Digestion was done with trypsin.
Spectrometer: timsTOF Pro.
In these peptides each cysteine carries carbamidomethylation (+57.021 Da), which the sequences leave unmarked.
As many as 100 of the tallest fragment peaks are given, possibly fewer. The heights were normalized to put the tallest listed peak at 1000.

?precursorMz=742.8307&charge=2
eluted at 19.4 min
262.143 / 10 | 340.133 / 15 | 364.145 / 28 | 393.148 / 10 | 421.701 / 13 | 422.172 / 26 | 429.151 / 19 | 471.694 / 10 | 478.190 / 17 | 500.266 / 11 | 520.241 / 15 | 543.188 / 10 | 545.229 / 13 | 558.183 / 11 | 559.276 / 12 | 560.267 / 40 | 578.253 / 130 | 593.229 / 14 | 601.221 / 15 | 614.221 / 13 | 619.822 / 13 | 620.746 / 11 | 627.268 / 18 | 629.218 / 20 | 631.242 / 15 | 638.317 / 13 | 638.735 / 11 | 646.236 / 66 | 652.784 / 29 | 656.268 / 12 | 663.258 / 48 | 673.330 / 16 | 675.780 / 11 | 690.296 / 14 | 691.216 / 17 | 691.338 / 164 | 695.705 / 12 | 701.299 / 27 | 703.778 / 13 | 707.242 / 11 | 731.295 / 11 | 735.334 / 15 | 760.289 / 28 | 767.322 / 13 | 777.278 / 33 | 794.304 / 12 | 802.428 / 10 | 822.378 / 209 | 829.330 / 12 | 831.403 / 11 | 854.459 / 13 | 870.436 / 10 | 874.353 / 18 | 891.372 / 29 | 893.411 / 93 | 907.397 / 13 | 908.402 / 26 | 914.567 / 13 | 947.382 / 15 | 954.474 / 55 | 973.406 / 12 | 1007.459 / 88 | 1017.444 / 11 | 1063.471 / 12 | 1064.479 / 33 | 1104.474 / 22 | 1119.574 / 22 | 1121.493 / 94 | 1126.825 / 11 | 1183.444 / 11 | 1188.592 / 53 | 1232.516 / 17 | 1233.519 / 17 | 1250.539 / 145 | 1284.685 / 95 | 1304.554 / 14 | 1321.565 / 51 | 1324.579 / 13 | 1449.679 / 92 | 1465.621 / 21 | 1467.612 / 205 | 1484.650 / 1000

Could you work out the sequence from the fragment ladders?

At charge 2+, a precursor m/z of 742.8307 gives a neutral mass of 1483.647 Da.

y series, reading in from the C-terminus, initial value water plus a proton (19.018):
y2 262.143: +243.125 = a gap that fits D + K, or R + S (order open)
y3 422.172: +160.029 = C(+57.02)
y5 578.253: +156.081 = a gap that fits G + V (order open)
y6 691.338: +113.085 = L/I
y7 822.378: +131.040 = M
y8 893.411: +71.033 = A
y9 1007.459: +114.048 = N
y10 1121.493: +114.034 = N
y11 1250.539: +129.046 = E
y12 1321.565: +71.026 = A
From the final y ion to the full peptide (MH+): 163.09 = Y

Take a proton (1.007) as the start and read the b series from the N-terminus:
b? 364.145: +363.138 = an open gap
b? 478.190: +114.045 = N
b? 663.258: +185.068 = a gap that fits A + N, or G + Q (order open)
b? 794.304: +131.046 = M
b? 907.397: +113.093 = L/I
b? 1063.471: +156.074 = a gap that fits G + V (order open)
MH+ less water exceeds the last b ion by 403.17, corresponding to an open gap

These steps get as far as YAENNAML[gap 156.074]C[gap 243.125], leaving the gaps open. L stands for leucine or isoleucine, which have the same mass.

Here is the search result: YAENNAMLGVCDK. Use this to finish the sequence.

156.074: GV, 156.090 by calculation
243.125: DK, 243.122 by calculation
Whole peptide: calculated 1483.644 Da, measured 1483.647.

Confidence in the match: 99%
Fragment assignments:
262.14: y2
364.15: b3
422.17: y3
478.19: b4
578.25: y5
646.24: b6-NH3
652.78: y12-NH3^2
663.26: b6
673.33: y6-H2O
691.34: y6
777.28: b7-NH3
794.30: b7
822.38: y7
893.41: y8
907.40: b8
947.38: b9-NH3
1007.46: y9
1063.47: b10
1104.47: y10-NH3
1121.49: y10
1232.52: y11-H2O
1233.52: y11-NH3
1250.54: y11
1304.55: y12-NH3
1321.57: y12